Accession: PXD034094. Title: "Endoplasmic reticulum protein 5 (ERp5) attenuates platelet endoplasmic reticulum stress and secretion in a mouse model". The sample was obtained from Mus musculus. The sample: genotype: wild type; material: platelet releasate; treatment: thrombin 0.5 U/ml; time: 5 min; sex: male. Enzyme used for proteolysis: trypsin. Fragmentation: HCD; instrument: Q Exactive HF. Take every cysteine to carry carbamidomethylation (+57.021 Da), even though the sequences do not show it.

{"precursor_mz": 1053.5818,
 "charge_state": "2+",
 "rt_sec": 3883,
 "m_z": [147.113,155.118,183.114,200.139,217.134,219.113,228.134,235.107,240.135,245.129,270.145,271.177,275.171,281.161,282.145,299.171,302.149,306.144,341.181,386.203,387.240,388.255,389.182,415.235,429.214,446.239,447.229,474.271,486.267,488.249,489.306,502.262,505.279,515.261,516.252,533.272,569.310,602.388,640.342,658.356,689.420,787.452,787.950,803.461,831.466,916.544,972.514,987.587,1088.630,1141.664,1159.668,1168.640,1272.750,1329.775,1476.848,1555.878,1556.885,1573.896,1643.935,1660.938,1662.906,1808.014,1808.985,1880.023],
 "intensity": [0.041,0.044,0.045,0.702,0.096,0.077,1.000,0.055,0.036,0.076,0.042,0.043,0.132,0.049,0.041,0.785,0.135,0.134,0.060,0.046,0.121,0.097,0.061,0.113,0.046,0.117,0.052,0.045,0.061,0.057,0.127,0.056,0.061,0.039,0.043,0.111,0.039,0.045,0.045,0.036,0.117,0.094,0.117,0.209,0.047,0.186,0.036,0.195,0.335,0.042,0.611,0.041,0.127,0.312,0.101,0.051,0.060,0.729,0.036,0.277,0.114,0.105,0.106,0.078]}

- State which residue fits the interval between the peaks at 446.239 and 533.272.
  The difference is 87.033, which corresponds to serine (S), residue mass 87.032.

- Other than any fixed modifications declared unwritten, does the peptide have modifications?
  No, there is none to report.

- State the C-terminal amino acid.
  Lysine, K.

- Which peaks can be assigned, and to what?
  147.113 y1
275.171 y3
388.255 y4
489.306 y5
602.388 y6
689.420 y7
803.461 y8
916.544 y9
987.587 y10
1088.630 y11
1159.668 y12
1272.750 y13
1329.775 y14
1476.848 y15
1573.896 y16
787.452 y16^2
1660.938 y17
1808.014 y18
228.134 b2
299.171 b3
446.239 b4
533.272 b5
1141.664 y12-18
1555.878 y16-18
1556.885 y16-17
281.161 b3-18
282.145 b3-17
429.214 b4-17
515.261 b5-18
200.139 a2
271.177 a3
505.279 a5
217.134 internal PF-28
219.113 internal AF
235.107 internal FS
245.129 internal PF
302.149 internal PFG
306.144 internal AFS
386.203 internal ALNS
389.182 internal SPFG
415.235 internal PFGI
486.267 internal PFGIA
787.950 y16^2 isotope

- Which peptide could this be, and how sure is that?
  NIAFSPFGIATALNSLTLGAK 99%

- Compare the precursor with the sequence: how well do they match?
  The calculated m/z is 1053.5833, so the error is -1.4 ppm.